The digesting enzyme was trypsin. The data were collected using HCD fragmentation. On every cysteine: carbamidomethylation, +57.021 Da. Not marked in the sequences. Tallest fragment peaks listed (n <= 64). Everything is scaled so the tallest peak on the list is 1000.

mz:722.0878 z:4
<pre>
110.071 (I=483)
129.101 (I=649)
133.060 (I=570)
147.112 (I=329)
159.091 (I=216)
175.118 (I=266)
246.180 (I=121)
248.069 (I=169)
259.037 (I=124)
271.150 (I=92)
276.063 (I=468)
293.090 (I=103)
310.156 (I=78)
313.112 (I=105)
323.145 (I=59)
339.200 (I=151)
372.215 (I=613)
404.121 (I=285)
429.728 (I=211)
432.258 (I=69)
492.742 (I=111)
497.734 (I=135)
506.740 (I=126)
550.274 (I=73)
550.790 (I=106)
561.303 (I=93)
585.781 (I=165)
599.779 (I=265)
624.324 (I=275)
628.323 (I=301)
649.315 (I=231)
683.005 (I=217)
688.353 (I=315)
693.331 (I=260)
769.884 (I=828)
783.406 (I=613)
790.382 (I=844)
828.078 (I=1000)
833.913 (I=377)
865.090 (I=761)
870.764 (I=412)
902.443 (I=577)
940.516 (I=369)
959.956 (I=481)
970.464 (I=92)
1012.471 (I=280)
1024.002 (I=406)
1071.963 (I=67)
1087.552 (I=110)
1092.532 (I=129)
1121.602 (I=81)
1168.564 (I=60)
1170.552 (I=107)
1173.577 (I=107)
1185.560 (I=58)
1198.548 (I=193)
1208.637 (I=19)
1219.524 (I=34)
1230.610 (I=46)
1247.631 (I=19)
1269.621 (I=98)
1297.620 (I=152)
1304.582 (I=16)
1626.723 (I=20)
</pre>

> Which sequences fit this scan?
DCQLNAHKDHQYQFLEDAVRNQR
Assignment confidence: near certain, 99%

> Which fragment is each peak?
y1 = 175.118, y6++ = 372.215, y7++ = 429.728, y9++ = 550.790, y10 = 1247.631, y10++ = 624.324, y11++ = 688.353, y12++ = 769.884, y13++ = 833.913, y14++ = 902.443, y15++ = 959.956, y16++ = 1024.002, y16+++ = 683.005, y17++ = 1092.532, y19+++ = 790.382, y20+++ = 828.078, y21+++ = 870.764, y22++++ = 693.331, b2 = 276.063, b3 = 404.121, b10 = 1219.524, b17++ = 1071.963, y8-NH3 = 970.464, y10-NH3 = 1230.610, a2 = 248.069, internal RN = 271.150, internal NAH = 323.145, imm H = 110.071